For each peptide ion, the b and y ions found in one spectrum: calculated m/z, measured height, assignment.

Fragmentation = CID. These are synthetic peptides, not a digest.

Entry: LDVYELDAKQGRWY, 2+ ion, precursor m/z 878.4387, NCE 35
328.187: 6 = b3+;
368.160: 2 = y2+;
454.741: 2 = y7++;
491.250: 3 = b4+;
512.254: 1 = y8++;
524.262: 6 = y3+;
568.796: 5 = y9++;
581.283: 39 = y4+;
616.812: 3 = b11++;
620.293: 17 = b5+;
633.317: 8 = y10++;
694.862: 24 = b12++;
709.342: 48 = y5+;
714.849: 31 = y11++;
733.377: 8 = b6+;
764.383: 93 = y12++;
787.902: 17 = b13++;
821.897: 9 = y13++;
837.437: 32 = y6+;
848.404: 26 = b7+;
908.474: 100 = y7+;
919.441: 9 = b8+;
1023.501: 51 = y8+;
1047.536: 3 = b9+;
1136.585: 40 = y9+;
1175.594: 15 = b10+;
1232.616: 2 = b11+;
1265.627: 23 = y10+;
1388.717: 5 = b12+;
1428.691: 9 = y11+

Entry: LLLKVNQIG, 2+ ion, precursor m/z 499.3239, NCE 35
189.123: 6 = y2+;
227.175: 45 = b2+;
329.698: 11 = y6++;
340.259: 39 = b3+;
341.237: 6 = b6++;
386.240: 42 = y7++;
405.266: 5 = b7++;
442.782: 4 = y8++;
468.354: 6 = b4+;
567.423: 3 = b5+;
658.388: 100 = y6+;
771.472: 28 = y7+;
809.524: 14 = b7+;
884.556: 1 = y8+

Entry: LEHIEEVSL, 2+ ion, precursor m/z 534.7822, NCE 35
219.134: 44 = y2+;
318.202: 5 = y3+;
380.193: 2 = b3+;
425.719: 5 = b7++;
447.245: 6 = y4+;
469.235: 44 = b8++;
478.240: 1 = y8++;
493.277: 5 = b4+;
576.288: 3 = y5+;
622.320: 7 = b5+;
751.362: 13 = b6+;
850.430: 100 = b7+;
937.463: 33 = b8+

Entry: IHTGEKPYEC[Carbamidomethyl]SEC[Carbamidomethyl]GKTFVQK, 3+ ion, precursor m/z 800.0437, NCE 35
251.150: 13 = b2+;
275.171: 2 = y2+;
352.198: 5 = b3+;
374.240: 2 = y3+;
409.219: 1 = b4+;
484.255: 3 = y8++;
521.308: 3 = y4+;
538.262: 4 = b5+;
548.776: 2 = y9++;
592.292: 3 = y10++;
608.277: 5 = b10++;
622.356: 9 = y5+;
651.793: 3 = b11++;
666.357: 6 = b6+;
672.308: 12 = y11++;
736.829: 22 = y12++;
750.451: 6 = y6+;
763.410: 16 = b7+;
807.472: 3 = y7+;
824.840: 3 = b14++;
866.887: 15 = y14++;
888.888: 2 = b15++;
926.473: 1 = b8+;
930.935: 13 = y15++;
939.411: 2 = b16++;
967.503: 7 = y8+;
995.456: 6 = y16++;
1012.946: 2 = b17++;
1023.967: 39 = y17++;
1055.516: 4 = b9+;
1062.480: 12 = b18++;
1074.490: 100 = y18++;
1096.546: 3 = y9+;
1126.509: 13 = b19++;
1183.578: 2 = y10+;
1343.608: 1 = y11+;
1431.621: 2 = b12+;
1732.767: 2 = y14+

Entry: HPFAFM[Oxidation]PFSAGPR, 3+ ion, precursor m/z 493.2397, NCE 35
175.119: 1 = y1+;
191.597: 2 = b3++;
227.116: 2 = b4++;
235.119: 3 = b2+;
244.135: 2 = y5++;
272.172: 2 = y2+;
300.650: 2 = b5++;
329.193: 11 = y3+;
366.195: 36 = y7++;
374.168: 100 = b6++;
382.187: 1 = b3+;
400.230: 10 = y4+;
422.694: 7 = b7++;
439.713: 5 = y8++;
453.224: 1 = b4+;
487.262: 60 = y5+;
513.247: 2 = y9++;
539.744: 15 = b9++;
575.263: 7 = b10++;
600.293: 16 = b5+;
603.774: 3 = b11++;
622.300: 3 = y11++;
634.331: 4 = y6+;
652.300: 3 = b12++;
731.383: 46 = y7+;
747.328: 23 = b6+

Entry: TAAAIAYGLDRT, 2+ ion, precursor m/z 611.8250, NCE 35
244.129: 3 = b3+;
276.167: 2 = y2+;
315.166: 5 = b4+;
391.194: 6 = y3+;
398.203: 1 = y7++;
428.250: 9 = b5+;
454.745: 1 = y8++;
490.264: 2 = y9++;
499.287: 12 = b6+;
504.278: 7 = y4+;
525.783: 2 = y10++;
552.296: 100 = b11++;
561.299: 27 = y5+;
662.351: 11 = b7+;
719.372: 4 = b8+;
724.362: 20 = y6+;
795.400: 25 = y7+;
832.456: 4 = b9+;
908.484: 9 = y8+;
947.483: 4 = b10+;
979.521: 3 = y9+;
1050.558: 3 = y10+;
1103.584: 2 = b11+

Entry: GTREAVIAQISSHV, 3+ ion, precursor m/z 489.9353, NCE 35
255.145: 4 = y2+;
271.650: 3 = y5++;
307.666: 2 = b6++;
315.178: 2 = b3+;
335.680: 12 = y6++;
342.177: 17 = y3+;
364.208: 13 = b7++;
371.198: 21 = y7++;
399.727: 29 = b8++;
427.740: 21 = y8++;
429.209: 86 = y4+;
444.220: 3 = b4+;
463.756: 56 = b9++;
512.793: 2 = y10++;
515.257: 2 = b5+;
520.298: 69 = b10++;
542.293: 49 = y5+;
563.814: 17 = b11++;
607.330: 4 = b12++;
614.326: 20 = b6+;
670.352: 33 = y6+;
675.860: 100 = b13++;
705.889: 1 = y13++;
727.410: 23 = b7+;
741.389: 14 = y7+;
798.447: 10 = b8+;
854.473: 2 = y8+;
926.505: 12 = b9+

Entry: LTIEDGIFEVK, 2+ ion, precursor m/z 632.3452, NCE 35
215.139: 19 = b2+;
246.181: 7 = y2+;
328.223: 3 = b3+;
375.224: 9 = y3+;
457.266: 13 = b4+;
468.737: 3 = y8++;
522.292: 43 = y4+;
525.279: 61 = y9++;
572.293: 12 = b5+;
575.803: 19 = y10++;
692.398: 28 = y6+;
742.398: 13 = b7+;
807.425: 59 = y7+;
889.467: 9 = b8+;
936.467: 68 = y8+;
1018.509: 9 = b9+;
1049.551: 100 = y9+;
1117.578: 12 = b10+;
1150.599: 15 = y10+

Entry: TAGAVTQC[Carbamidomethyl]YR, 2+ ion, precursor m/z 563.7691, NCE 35
173.092: 5 = b2+;
175.119: 8 = y1+;
230.114: 10 = b3+;
301.151: 23 = b4+;
338.182: 10 = y2+;
400.219: 31 = b5+;
413.697: 41 = y6++;
477.727: 38 = y8++;
498.213: 21 = y3+;
501.267: 5 = b6+;
513.245: 5 = y9++;
626.271: 26 = y4+;
629.325: 5 = b7+;
727.319: 100 = y5+;
826.388: 46 = y6+;
897.425: 5 = y7+;
952.419: 5 = b9+;
954.446: 28 = y8+